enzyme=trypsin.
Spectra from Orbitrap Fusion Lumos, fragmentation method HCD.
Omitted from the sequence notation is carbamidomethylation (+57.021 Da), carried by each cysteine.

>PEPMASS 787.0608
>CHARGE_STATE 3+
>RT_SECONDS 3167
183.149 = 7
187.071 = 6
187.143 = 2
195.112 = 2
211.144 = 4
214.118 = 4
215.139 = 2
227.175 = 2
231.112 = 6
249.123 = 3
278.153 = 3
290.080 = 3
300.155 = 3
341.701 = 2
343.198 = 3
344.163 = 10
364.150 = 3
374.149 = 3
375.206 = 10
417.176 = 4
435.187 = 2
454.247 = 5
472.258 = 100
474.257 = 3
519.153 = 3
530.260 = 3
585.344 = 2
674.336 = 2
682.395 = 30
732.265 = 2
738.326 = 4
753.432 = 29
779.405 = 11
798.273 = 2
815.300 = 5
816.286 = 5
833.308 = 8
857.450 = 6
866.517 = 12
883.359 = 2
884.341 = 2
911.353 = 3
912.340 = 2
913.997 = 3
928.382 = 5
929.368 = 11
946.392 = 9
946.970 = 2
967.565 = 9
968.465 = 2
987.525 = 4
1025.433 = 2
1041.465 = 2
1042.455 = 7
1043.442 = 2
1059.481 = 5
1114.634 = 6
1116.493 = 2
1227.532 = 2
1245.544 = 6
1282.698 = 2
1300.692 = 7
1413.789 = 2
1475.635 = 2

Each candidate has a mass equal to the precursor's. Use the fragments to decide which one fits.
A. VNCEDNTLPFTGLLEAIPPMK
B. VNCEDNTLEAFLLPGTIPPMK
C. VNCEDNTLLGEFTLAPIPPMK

C, i.e. VNCEDNTLLGEFTLAPIPPMK. b and y ions that find a matching peak: 11 for A, 10 for B and 20 for C.

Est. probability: 0.99
Assigned peaks:
int(PI-CO) 183.149
int(GE) 187.071
int(TL-CO) 187.143
int(PP) 195.112
int(PI) 211.144
b2+ 214.118
int(TL) 215.139
int(LL) 227.175
int(FT-H2O) 231.112
int(FT) 249.123
y2+ 278.153
int(CE) 290.080
int(LGE) 300.155
y6++ 341.701
b3+ 374.149
y3+ 375.206
int(GEFT) 435.187
y4-H2O+ 454.247
y4+ 472.258
int(NCED) 519.153
y5+ 585.344
y6+ 682.395
b6+ 732.265
y7+ 753.432
b7-H2O+ 815.300
b7-NH3+ 816.286
b7+ 833.308
y8+ 866.517
b8-H2O+ 928.382
b8-NH3+ 929.368
b8+ 946.392
y9+ 967.565
b9-H2O+ 1041.465
b9-NH3+ 1042.455
b9+ 1059.481
y10+ 1114.634
b10+ 1116.493
b11-H2O+ 1227.532
b11+ 1245.544
y12+ 1300.692
y13+ 1413.789
b13-H2O+ 1475.635